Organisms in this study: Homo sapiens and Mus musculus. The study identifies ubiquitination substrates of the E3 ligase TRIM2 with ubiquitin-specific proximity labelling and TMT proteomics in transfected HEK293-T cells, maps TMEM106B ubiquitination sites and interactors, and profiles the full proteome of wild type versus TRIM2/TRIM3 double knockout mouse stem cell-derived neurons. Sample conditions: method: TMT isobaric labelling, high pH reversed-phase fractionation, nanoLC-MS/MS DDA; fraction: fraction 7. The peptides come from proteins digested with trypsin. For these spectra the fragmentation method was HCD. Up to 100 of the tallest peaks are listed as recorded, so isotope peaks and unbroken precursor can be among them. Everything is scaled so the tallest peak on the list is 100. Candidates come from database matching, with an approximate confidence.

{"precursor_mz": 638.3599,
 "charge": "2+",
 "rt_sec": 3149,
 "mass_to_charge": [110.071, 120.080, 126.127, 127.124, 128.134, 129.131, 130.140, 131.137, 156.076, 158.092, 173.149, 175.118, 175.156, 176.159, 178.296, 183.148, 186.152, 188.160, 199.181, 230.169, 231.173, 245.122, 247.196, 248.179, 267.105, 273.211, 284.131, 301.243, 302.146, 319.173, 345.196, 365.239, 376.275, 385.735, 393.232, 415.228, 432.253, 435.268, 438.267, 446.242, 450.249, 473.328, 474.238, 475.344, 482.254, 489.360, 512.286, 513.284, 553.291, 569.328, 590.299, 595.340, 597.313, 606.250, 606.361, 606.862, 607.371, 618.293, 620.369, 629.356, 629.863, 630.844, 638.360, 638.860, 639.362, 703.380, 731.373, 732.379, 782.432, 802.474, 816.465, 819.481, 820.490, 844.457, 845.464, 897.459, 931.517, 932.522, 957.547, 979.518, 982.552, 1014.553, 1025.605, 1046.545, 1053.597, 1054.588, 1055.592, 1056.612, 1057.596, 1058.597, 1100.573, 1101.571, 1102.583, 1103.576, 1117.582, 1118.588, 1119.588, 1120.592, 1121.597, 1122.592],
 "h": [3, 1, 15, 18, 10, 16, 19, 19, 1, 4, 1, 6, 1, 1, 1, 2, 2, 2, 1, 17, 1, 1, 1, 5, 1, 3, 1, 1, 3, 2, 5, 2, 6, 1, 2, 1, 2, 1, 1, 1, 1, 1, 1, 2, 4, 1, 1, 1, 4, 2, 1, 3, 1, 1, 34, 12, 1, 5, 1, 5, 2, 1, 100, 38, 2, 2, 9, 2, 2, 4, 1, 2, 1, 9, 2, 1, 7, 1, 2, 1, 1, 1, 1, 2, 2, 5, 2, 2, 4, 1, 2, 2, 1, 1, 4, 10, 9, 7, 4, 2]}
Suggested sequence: [+229.1629]-DEGSLLLGSR (confident, 99%)
PTMs: a TMT 6/10/11-plex tag on the N-terminus; Calculated mass: 1274.7033 Da; Matched intensity: 65%; Backbone bonds with an ion: 8 of 9; Neutral mass: 1274.705 Da; Order not shown by the fragments: G3-S4
Assigned peaks: 126.127 tag reporter; 127.124 tag reporter; 128.134 tag reporter; 129.131 tag reporter; 130.140 tag reporter; 131.137 tag reporter; 158.092 y1-NH3; 175.118 y1; 230.169 whole tag; 231.173 whole tag iso1; 245.122 y2-NH3; 302.146 y3-NH3; 319.173 y3; 345.196 b1; 393.232 y8-NH3++; 415.228 y4-NH3; 432.253 y4; 446.242 a2; 474.238 b2; 590.299 a4; 618.293 b4; 629.356 p-H2O++; 629.863 p-H2O++ iso1; 638.360 p++; 638.860 p++ iso1; 639.362 p++ iso2; 703.380 a5; 731.373 b5; 732.379 b5 iso1; 802.474 y8; 816.465 a6; 844.457 b6; 845.464 b6 iso1; 931.517 y9; 932.522 y9 iso1; 957.547 b7; 1014.553 b8